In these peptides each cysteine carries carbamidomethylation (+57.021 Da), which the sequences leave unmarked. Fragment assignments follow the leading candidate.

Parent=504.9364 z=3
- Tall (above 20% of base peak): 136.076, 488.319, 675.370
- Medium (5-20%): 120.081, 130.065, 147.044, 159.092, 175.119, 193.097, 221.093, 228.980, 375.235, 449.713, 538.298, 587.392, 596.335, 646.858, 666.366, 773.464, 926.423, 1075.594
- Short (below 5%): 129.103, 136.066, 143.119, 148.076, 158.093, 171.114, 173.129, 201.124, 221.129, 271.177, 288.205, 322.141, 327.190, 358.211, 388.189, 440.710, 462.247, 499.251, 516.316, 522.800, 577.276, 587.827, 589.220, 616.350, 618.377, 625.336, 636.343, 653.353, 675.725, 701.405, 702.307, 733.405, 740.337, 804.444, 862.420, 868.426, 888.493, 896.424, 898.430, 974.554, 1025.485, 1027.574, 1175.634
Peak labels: 120.08 (imm(F)), 136.08 (imm(Y)), 158.09 (y1-NH3+), 159.09 (imm(W)), 173.13 (int LS-CO), 175.12 (y1+), 193.10 (a2+), 201.12 (int LS), 221.09 (b2+), 271.18 (y2-NH3+), 288.21 (y2+), 322.14 (b3+), 358.21 (y3-NH3+), 375.24 (y3+), 462.25 (int GTFR), 488.32 (y4+), 522.80 (y8++), 587.39 (y5+), 587.83 (y9-NH3++), 596.34 (y9++), 646.86 (y10++), 666.37 (y11-H2O++), 675.37 (y11++), 740.34 (b6+), 773.46 (y6+), 888.49 (y7+), 926.42 (b7+), 1025.49 (b8+), 1027.57 (y8-NH3+)
Peptide: YGTFRDWVLSLR (prob. 0.99)
PTMs: none
Molecular formula: C71H105N19O18
Mass error: -0.7 ppm
Share of listed intensity explained: 76%
Cleavages seen: 11 of 11
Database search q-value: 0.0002
Precursor neutral mass: 1511.787 Da

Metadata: The sample: organism: Metallosphaera javensis and Candidatus Micrarchaeota ARM-1; material: whole cells; treatment: co-culture with symbiont ARM-1. Cleaved with trypsin. Peptides were fragmented with HCD and the spectra were recorded on Orbitrap Exploris 480.